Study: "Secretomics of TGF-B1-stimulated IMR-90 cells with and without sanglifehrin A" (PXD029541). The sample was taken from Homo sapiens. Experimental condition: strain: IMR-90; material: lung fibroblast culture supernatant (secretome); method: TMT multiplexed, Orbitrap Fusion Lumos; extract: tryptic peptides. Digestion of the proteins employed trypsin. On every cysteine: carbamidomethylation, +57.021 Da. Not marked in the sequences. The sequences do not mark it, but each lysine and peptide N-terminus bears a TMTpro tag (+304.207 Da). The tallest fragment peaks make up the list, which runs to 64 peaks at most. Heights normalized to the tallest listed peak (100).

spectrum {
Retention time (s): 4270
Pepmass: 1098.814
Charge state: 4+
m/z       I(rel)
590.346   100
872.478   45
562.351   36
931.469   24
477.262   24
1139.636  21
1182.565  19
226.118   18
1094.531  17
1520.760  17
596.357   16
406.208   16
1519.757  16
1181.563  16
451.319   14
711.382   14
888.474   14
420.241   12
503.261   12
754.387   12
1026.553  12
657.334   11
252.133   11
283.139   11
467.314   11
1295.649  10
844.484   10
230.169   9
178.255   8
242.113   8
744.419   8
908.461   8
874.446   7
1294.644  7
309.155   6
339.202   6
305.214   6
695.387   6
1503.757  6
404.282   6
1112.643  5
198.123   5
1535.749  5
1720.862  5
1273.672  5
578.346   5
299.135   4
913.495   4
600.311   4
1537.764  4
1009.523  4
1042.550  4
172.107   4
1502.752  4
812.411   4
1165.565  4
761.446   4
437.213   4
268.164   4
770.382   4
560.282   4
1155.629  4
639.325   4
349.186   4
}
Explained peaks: nothing assigned
Peptide call: no reliable match